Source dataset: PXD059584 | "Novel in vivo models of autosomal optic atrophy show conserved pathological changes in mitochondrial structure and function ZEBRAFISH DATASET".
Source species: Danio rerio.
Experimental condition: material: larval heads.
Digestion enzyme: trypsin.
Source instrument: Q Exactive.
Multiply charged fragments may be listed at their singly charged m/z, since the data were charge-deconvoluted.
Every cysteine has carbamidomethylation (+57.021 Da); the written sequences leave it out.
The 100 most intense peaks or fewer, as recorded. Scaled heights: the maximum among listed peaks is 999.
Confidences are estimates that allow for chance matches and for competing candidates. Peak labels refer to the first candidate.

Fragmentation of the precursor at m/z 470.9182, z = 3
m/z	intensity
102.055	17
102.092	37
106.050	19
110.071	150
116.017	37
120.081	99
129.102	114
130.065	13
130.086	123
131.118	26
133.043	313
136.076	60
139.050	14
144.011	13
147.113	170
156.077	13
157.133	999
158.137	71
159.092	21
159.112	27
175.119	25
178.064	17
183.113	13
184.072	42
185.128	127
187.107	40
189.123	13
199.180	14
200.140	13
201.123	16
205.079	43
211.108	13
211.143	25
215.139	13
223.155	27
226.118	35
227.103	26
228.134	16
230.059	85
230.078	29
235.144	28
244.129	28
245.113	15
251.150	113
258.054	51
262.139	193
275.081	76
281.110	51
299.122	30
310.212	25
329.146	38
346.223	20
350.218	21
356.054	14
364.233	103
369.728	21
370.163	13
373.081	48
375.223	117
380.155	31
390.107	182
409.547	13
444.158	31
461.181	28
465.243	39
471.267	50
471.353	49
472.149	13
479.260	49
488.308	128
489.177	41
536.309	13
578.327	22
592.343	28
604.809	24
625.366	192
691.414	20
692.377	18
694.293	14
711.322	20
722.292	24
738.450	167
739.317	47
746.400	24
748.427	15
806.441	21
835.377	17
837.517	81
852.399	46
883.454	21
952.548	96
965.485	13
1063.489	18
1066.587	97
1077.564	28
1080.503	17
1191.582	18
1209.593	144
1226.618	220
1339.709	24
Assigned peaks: 147.113 y(1), 262.139 y(2), 375.223 y(3), 488.308 y(4), 625.366 y(5), 738.450 y(6), 369.728 y(6)++, 837.517 y(7), 952.548 y(8), 1066.587 y(9), 1226.618 y(10), 409.547 y(10)+++, 1339.709 y(11), 185.128 b(2), 129.102 y(1)-H2O, 130.086 y(1)-NH3, 244.129 y(2)-H2O, 245.113 y(2)-NH3, 1209.593 y(10)-NH3, 604.809 y(10)-H2O++, 157.133 a(2), 465.243 p-NH3+++, 223.155 internal-LH-CO, 230.078 internal-ND, 251.150 internal-LH, 275.081 internal-CN, 329.146 internal-NDV, 350.218 internal-VLH, 364.233 internal-LHL, 390.107 internal-CND, 479.260 internal-HLLD, 489.177 internal-CNDV, 110.071 imm. H, 133.043 imm. C(cam), 158.137 a(2) isotope
Peptide call: AICNDVLHLLDK
ID confidence: very strong, 99%
Chemical formula: C61H103N17O19S
Calculated monoisotopic mass: 1409.7337 Da
Error: -0.6 ppm
Explained intensity: 71%
Bonds covered: 11 of 11
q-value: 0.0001
Species: Danio rerio